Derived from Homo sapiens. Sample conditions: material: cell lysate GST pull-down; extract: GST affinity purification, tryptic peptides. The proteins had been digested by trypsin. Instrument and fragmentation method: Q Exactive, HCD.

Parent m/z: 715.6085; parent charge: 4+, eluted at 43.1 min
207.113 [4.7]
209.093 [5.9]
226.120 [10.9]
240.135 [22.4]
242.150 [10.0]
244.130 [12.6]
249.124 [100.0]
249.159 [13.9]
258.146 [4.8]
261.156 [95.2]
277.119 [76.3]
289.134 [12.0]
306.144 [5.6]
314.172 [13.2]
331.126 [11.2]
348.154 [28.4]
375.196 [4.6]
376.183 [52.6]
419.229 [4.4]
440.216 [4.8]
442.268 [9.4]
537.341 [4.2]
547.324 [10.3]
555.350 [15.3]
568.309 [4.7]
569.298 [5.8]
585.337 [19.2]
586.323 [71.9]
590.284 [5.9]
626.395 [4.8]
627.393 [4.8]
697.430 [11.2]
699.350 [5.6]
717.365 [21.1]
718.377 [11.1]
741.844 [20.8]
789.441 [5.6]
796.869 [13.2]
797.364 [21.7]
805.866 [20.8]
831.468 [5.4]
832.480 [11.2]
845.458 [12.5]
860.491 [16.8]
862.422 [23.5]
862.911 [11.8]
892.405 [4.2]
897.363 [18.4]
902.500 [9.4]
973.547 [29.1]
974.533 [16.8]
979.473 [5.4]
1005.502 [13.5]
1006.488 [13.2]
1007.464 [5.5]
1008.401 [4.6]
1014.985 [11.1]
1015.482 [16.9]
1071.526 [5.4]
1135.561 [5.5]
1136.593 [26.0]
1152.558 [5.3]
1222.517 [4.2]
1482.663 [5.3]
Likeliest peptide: FEALEKIAAYLQSDQFC(cam)KMPIN(deam)NK
Confidence: 0.95
Other candidates: none found
Error: +2.3 ppm | Share of listed intensity explained: 78% | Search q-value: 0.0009
Interpreted peaks:
- y2, 261.156
- y3, 376.183
- y5, 586.323
- y6, 717.365
- y7, 845.458
- y8, 1005.502
- y9, 1152.558
- y12, 1482.663
- y12^2, 741.844
- y13^2, 805.866
- y14^2, 862.422
- y16^2, 979.473
- y17^2, 1014.985
- y18^2, 1071.526
- y19^2, 1135.561
- b2, 277.119
- b3, 348.154
- b5, 590.284
- b6, 718.377
- b7, 831.468
- b8, 902.500
- b9, 973.547
- b10, 1136.593
- y2-17, 244.130
- y5-17, 569.298
- y13-18^2, 796.869
- y13-17^2, 797.364
- a2, 249.124
- internal EK-18, 240.135
- internal LQ, 242.150
- internal EK, 258.146
- internal C(cam)K, 289.134
- internal AAY, 306.144
- internal EAL, 314.172
- internal QSD, 331.126
- internal IAAY, 419.229
- internal PIN(deam)N, 440.216
- internal ALEK, 442.268
- y17^2 iso1, 1015.482